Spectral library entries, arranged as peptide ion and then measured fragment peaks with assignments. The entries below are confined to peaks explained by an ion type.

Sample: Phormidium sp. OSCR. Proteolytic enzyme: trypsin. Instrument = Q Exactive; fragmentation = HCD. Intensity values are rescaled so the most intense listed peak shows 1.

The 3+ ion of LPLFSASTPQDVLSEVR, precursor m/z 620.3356
86.097/0.745 <imm. L/I>;
120.080/0.151 <imm. F>;
158.092/0.045 <y1-NH3+>;
173.128/0.133 <internal-LS-CO>;
175.118/0.247 <y1+>;
183.112/0.037 <internal-LS-H2O>;
183.148/0.169 <a2+>;
198.123/0.057 <internal-PQ-CO>;
201.123/0.139 <internal-LS>;
211.143/0.207 <b2+>;
217.081/0.040 <internal-SE>;
226.118/0.407 <internal-PQ>;
244.092/0.067 <internal-QD>;
257.159/0.071 <y2-NH3+>;
261.160/0.038 <internal-LF>;
274.186/0.508 <y2+>;
324.227/0.066 <b3+>;
341.144/0.655 <internal-PQD>;
357.175/0.050 <internal-ASTP>;
358.211/0.143 <internal-PLF>;
403.229/0.104 <y3+>;
440.211/0.050 <internal-PQDV>;
443.298/0.046 <a4+>;
445.245/0.056 <internal-PLFS>;
471.297/0.065 <b4+>;
490.260/0.678 <y4+>;
513.264/0.085 <y9-NH3++>;
516.279/0.085 <internal-PLFSA>;
521.778/0.164 <y9++>;
603.344/1.000 <y5+>;
611.350/0.040 <b6-H2O+>;
629.364/0.093 <b6+>;
698.385/0.149 <b7-H2O+>;
702.411/0.332 <y6+>;
716.394/0.045 <b7+>;
799.432/0.201 <b8-H2O+>;
817.439/0.684 <b8+>;
928.469/0.105 <y8-NH3+>;
945.496/0.125 <y8+>;
1042.552/0.058 <b10+>;
1157.581/0.054 <b11+>
How sure: 99%

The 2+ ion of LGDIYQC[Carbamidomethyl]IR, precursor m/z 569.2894
84.045/0.098 <imm. Q-NH3>;
86.097/1.000 <imm. L/I>;
101.071/0.101 <imm. Q>;
136.075/0.230 <imm. Y>;
143.118/0.104 <a2+>;
157.108/0.026 <y1-H2O+>;
171.113/0.145 <b2+>;
175.119/0.287 <y1+>;
258.147/0.034 <a3+>;
286.139/0.442 <b3+>;
288.203/0.041 <y2+>;
292.128/0.035 <internal-YQ>;
448.235/0.088 <y3+>;
559.265/0.039 <y4-NH3+>;
560.281/0.043 <parent-H2O++>;
576.291/0.207 <y4+>;
739.354/0.415 <y5+>;
852.432/0.079 <y6+>;
967.465/0.063 <y7+>;
1024.490/0.078 <y8+>
How sure: 99%

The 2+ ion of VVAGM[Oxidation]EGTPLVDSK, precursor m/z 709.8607
101.108/0.108 <imm. K>;
129.102/1.000 <y1-H2O+>;
147.112/0.114 <y1+>;
171.149/0.735 <a2+>;
199.144/0.497 <b2+>;
228.135/0.064 <internal-VAG>;
234.144/0.251 <y2+>;
270.181/0.079 <b3+>;
276.102/0.095 <internal-AGM[Oxidation]>;
349.171/0.292 <y3+>;
375.170/0.081 <internal-VAGM[Oxidation]>;
425.241/0.066 <internal-PLVD>;
448.242/0.131 <y4+>;
601.791/0.081 <y12-H2O++>;
658.377/0.467 <y6+>;
816.444/0.332 <y8+>;
927.481/0.066 <y9-H2O+>;
945.492/0.222 <y9+>;
1149.539/0.158 <y11+>;
1156.585/0.106 <y12-CH4SO+>;
1220.585/0.261 <y12+>
How sure: 99%

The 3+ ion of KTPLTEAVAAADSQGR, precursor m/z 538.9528
115.087/0.316 <internal-AA-CO>;
143.082/0.359 <internal-AA>;
143.118/0.190 <internal-AV-CO>;
158.092/0.104 <y1-NH3+>;
171.113/0.083 <internal-AV>;
175.119/0.444 <y1+>;
187.071/0.097 <internal-AD>;
187.144/0.094 <internal-LT-CO>;
197.129/0.096 <internal-LT-H2O>;
203.102/0.117 <internal-TE-CO>;
215.139/0.117 <internal-LT>;
216.098/0.140 <internal-SQ>;
231.097/0.144 <internal-TE>;
232.140/0.103 <y2+>;
360.198/0.130 <y3+>;
371.210/0.106 <b7++>;
447.230/0.826 <y4+>;
512.273/0.242 <internal-PLTEA>;
562.258/1.000 <y5+>;
611.340/0.122 <internal-PLTEAV>;
633.295/0.981 <y6+>;
670.378/0.282 <b6+>;
704.331/0.816 <y7+>;
723.407/0.149 <b7-H2O+>;
741.414/0.581 <b7+>;
775.370/0.714 <y8+>;
822.471/0.106 <b8-H2O+>;
840.483/0.398 <b8+>
How sure: 99%

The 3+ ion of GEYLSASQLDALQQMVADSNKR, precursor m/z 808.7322
175.119/0.199 <y1+>;
187.071/0.373 <b2+>;
201.123/0.070 <internal-LS>;
216.098/0.142 <internal-SQ>;
249.160/0.360 <internal-YL-CO>;
274.103/0.060 <internal-ADS>;
277.154/0.135 <internal-YL>;
293.111/0.054 <internal-EY>;
300.155/0.107 <internal-LDA>;
303.213/0.124 <y2+>;
322.140/0.055 <a3+>;
332.123/0.059 <b3-H2O+>;
346.173/0.054 <internal-YLS-H2O>;
350.134/1.000 <b3+>;
364.186/0.064 <internal-YLS>;
374.169/0.069 <internal-SASQ>;
417.258/0.047 <y3+>;
435.224/0.101 <a4+>;
444.209/0.071 <internal-SQLD>;
463.220/0.098 <b4+>;
504.290/0.360 <y4+>;
550.250/0.061 <b5+>;
619.316/0.174 <y5+>;
680.851/0.108 <y12++>;
690.353/0.420 <y6+>;
738.370/0.094 <y13++>;
786.395/0.106 <y14-NH3++>;
789.421/0.271 <y7+>;
794.909/0.131 <y14++>;
850.426/0.077 <y15-NH3++>;
858.938/0.122 <y15++>;
902.453/0.313 <y16++>;
920.461/0.287 <y8+>;
937.972/0.244 <y17++>;
972.491/0.057 <y18-H2O++>;
972.982/0.119 <y18-NH3++>;
981.487/0.594 <y18++>;
1029.525/0.047 <y19-NH3++>;
1031.502/0.064 <y9-NH3+>;
1038.032/0.118 <y19++>;
1048.520/0.296 <y9+>;
1159.548/0.101 <y10-NH3+>;
1176.577/0.373 <y10+>;
1289.658/0.152 <y11+>;
1360.702/0.182 <y12+>;
1475.723/0.191 <y13+>;
1588.815/0.072 <y14+>
How sure: 99%